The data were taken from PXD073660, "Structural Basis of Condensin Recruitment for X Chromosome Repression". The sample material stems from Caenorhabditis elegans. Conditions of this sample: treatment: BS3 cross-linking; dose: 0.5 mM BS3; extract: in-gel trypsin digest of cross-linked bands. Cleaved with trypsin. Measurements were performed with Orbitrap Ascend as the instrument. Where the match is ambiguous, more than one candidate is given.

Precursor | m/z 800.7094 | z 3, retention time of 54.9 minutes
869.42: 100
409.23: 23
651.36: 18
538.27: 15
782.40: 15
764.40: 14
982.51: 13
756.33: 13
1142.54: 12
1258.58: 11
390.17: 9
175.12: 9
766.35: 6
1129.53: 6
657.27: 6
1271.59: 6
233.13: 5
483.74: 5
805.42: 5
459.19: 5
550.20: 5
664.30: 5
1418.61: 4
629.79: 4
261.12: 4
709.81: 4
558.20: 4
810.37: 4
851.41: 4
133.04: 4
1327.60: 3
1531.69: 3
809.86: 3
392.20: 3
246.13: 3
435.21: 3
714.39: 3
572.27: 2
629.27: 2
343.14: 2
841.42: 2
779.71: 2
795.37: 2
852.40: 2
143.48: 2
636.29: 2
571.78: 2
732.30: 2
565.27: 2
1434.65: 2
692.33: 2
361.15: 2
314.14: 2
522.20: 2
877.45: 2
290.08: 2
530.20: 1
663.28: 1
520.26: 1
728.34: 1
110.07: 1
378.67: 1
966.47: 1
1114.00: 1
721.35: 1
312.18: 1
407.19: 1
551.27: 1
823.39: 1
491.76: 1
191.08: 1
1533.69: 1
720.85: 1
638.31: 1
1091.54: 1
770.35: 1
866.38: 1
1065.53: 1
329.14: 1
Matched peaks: [(175.12, "y1 +R"), (312.18, "y2 +H"), (409.23, "y3 +P"), (538.27, "y4 +E"), (651.36, "y5 +I"), (782.40, "y6 +M"), (982.51, "y8 +IS"), (491.76, "y8++"), (1142.54, "y9 +C(+57.02)"), (571.78, "y9++"), (1271.59, "y10 +E"), (636.29, "y10++"), (1434.65, "y11 +Y"), (558.20, "b5"), (657.27, "b6 +V"), (329.14, "b6++"), (756.33, "b7 +V"), (378.67, "b7++"), (869.42, "b8 +L"), (435.21, "b8++"), (966.47, "b9 +P"), (483.74, "b9++"), (1129.53, "b10 +Y"), (565.27, "b10++"), (1258.58, "b11 +E"), (629.79, "b11++"), (1418.61, "b12 +C(+57.02)"), (709.81, "b12++"), (1531.69, "b13 +I"), (766.35, "b13++"), (809.86, "b14++ +S"), (392.20, "y3-NH3"), (520.26, "y4-H2O"), (852.40, "y7-NH3"), (692.33, "b7-CH4SO"), (805.42, "b8-CH4SO"), (851.41, "b8-H2O"), (866.38, "b15-H2O++"), (530.20, "a5"), (629.27, "a6"), (728.34, "a7"), (841.42, "a8"), (233.13, "internal PY-CO"), (261.12, "internal PY"), (290.08, "internal EC(+57.02)"), (343.14, "internal C(+57.02)IS-H2O"), (361.15, "internal C(+57.02)IS"), (390.17, "internal PYE"), (550.20, "internal PYEC(+57.02)"), (663.28, "internal PYEC(+57.02)I"), (110.07, "Imm-H"), (133.04, "Imm-C(cam)"), (572.27, "y9++ M+1"), (810.37, "b14++ M+1")]
Best match: M(+15.99)TDGHVVLPYEC(+57.02)ISMIEPHR [99%]
Chemical formula: C103H162N28O32S3
Calculated mass: 2399.1072 Da
Precursor mass error: -0.3 ppm
Observed mass: 2399.106 Da